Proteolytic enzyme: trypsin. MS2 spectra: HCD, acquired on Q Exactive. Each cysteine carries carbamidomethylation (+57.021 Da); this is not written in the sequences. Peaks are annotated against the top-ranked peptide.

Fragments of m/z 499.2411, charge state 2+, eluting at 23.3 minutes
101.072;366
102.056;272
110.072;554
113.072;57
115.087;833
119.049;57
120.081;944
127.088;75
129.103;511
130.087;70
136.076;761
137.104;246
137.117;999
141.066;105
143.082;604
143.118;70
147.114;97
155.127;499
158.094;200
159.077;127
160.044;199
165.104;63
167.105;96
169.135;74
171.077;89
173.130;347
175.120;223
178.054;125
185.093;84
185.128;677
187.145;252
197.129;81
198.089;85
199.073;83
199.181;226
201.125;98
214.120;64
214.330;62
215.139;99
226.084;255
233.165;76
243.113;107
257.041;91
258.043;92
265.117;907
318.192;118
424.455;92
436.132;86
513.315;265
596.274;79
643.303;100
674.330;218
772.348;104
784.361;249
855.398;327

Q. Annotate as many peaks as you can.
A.
| m/z | ion |
|---|---|
| 155.13 | y1 |
| 318.19 | y2 |
| 784.36 | y6 |
| 855.40 | y7 |
| 143.08 | b2 |
| 214.12 | b3 |
| 137.12 | y1-H2O |
| 115.09 | a2 |
| 136.08 | Imm-Y |

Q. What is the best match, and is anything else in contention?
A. {"AAASTDYYK[Label:13C(6)15N(2)]": "secure, 99%"}

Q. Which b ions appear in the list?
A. b2 and b3.